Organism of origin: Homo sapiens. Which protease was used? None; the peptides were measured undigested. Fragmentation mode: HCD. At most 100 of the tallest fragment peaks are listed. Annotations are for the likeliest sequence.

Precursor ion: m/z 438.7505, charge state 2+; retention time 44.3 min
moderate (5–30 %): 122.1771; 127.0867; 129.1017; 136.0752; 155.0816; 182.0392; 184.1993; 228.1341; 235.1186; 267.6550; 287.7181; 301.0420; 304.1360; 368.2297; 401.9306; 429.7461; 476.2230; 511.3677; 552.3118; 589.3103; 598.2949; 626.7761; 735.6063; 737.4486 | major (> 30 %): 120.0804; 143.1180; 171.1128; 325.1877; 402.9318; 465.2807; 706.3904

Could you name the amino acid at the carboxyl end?
Valine, i.e. V.

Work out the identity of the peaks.
368.2297  y3+
465.2807  y4+
552.3118  y5+
706.3904  y7+
171.1128  b2+
228.1341  b3+
325.1877  b4+
267.6550  y5-H2O++
143.1180  a2+
429.7461  precursor-H2O++
127.0867  GP-CO internal
155.0816  GP internal
235.1186  PH internal

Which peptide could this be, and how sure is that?
GLGPSPHLV
Match confidence: near certain, 99%

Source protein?
Tau-tubulin kinase 1 (TTBK1, Q5TCY1), residues 381 to 389.

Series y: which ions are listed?
y3, y4, y5 and y7.

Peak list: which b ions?
b2, b3 and b4.